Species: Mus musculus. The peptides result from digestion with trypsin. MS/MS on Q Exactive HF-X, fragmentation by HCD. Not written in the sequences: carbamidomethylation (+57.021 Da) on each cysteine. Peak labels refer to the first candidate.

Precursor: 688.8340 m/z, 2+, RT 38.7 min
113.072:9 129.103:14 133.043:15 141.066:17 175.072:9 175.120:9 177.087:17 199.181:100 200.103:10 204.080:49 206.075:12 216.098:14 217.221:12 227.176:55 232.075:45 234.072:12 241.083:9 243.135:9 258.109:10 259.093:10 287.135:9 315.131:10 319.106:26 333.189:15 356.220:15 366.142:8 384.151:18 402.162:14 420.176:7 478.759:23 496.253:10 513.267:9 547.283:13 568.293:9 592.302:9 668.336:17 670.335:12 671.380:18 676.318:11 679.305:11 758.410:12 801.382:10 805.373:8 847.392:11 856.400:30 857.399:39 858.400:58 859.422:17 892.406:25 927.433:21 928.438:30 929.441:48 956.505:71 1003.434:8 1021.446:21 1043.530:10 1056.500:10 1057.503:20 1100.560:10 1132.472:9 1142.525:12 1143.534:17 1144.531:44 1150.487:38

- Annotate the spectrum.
  177.087 = y2 +SA, 547.283 = y6, 676.318 = y7 +E, 805.373 = y8 +E, 892.406 = y9 +S, 1021.446 = y10 +E, 1150.487 = y11 +E, 227.176 = b2 +LL, 356.220 = b3 +E, 402.162 = y5-NH3, 1003.434 = y10-H2O, 1132.472 = y11-H2O, 199.181 = a2

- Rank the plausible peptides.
  LLEESEEKGANSA
Assignment confidence: almost certain, 99%
Probable second peptide in the scan: CASQAGMTAYGTR/2 at m/z 687.30, with 175.120 = y1, 232.075 = b2, 319.106 = b3, 333.189 = y3, 496.253 = y4, 668.336 = y6, 856.400 = y8, 927.433 = y9, 1142.525 = y11